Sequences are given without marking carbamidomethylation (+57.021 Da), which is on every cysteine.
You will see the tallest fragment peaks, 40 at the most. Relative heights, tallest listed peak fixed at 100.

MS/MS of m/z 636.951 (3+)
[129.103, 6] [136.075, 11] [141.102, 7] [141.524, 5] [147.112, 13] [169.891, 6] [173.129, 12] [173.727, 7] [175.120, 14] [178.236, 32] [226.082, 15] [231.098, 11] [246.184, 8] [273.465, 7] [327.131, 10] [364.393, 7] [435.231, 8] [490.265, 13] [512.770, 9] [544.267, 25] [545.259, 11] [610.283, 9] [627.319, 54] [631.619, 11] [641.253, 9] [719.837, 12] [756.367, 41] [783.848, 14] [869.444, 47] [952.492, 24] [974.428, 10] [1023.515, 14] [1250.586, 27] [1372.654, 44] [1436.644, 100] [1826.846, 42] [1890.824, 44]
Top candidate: QNTEGEYAM(ox)LEHESVR
Posterior probability: 99%
Calculated mass: 1907.8320 Da | Bonds covered: 8 of 15 | Protein's organism: Trichoplusia ni | Stretches of unproven order: Q1-E4, G5-E6, A8-M9, E13-V15
Explained peaks: immonium Y at 136.075, y1 at 175.120, b2-NH3 at 226.082, TE internal at 231.098, b3-NH3 at 327.131, y7++ at 435.231, y4 at 490.265, y9++ at 544.267, y5 at 627.319, b6-H2O at 641.253, y6 at 756.367, y7 at 869.444, y8-CH4SO at 952.492, y10 at 1250.586, y12-CH4SO at 1372.654, y12 at 1436.644

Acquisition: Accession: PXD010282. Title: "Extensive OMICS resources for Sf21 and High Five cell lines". Organisms in this study: Spodoptera frugiperda and Trichoplusia ni. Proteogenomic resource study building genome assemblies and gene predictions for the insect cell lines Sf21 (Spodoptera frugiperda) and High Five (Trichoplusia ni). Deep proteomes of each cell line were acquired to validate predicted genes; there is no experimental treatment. Sample details: strain: High Five; material: cells; extract: tryptic peptides, high pH reversed-phase prefractionated; method: MaxQuant Andromeda peak list, HCD FTMS. Protease used: trypsin. Fragment m/z values are singly charged equivalents where a charge could be assigned, and as recorded otherwise.